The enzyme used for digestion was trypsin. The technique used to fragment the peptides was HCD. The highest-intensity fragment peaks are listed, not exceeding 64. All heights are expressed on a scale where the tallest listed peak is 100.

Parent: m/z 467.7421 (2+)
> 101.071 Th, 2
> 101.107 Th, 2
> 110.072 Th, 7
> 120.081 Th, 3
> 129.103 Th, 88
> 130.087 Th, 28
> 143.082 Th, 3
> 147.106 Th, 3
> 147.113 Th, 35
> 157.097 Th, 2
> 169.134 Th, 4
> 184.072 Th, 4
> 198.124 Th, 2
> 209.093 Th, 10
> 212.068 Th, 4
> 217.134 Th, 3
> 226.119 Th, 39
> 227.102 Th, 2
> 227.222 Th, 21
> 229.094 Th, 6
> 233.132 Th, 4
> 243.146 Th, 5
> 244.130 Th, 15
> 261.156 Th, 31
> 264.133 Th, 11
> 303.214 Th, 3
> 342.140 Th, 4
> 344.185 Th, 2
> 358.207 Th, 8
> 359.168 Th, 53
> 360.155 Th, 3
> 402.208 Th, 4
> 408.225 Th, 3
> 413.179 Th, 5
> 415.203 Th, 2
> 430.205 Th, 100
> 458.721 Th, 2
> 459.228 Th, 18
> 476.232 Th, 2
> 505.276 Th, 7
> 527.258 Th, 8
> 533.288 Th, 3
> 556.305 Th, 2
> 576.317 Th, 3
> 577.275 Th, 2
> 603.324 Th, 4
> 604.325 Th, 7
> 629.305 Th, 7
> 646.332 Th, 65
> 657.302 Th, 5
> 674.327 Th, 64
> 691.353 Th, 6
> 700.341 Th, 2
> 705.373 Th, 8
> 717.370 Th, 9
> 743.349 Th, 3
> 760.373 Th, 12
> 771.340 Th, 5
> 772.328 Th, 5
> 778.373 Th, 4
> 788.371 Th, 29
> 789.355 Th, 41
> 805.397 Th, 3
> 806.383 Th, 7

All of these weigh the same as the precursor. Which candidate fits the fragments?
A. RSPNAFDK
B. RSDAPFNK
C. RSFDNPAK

Option B, RSDAPFNK. The counts of b and y ions that match are 4 for A, 12 for B and 5 for C.

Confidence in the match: 99%
Labelled peaks: 147.11 (y1), 261.16 (y2), 408.23 (y3), 505.28 (y4), 576.32 (y5), 778.37 (y7), 359.17 (b3), 430.21 (b4), 527.26 (b5), 264.13 (b5^2), 674.33 (b6), 788.37 (b7), 129.10 (y1-H2O), 130.09 (y1-NH3), 243.15 (y2-H2O), 244.13 (y2-NH3), 342.14 (b3-NH3), 413.18 (b4-NH3), 657.30 (b6-NH3), 771.34 (b7-NH3), 402.21 (a4), 646.33 (a6), 760.37 (a7), 459.23 (precursor-NH3^2), 101.11 (K immonium), 120.08 (F immonium)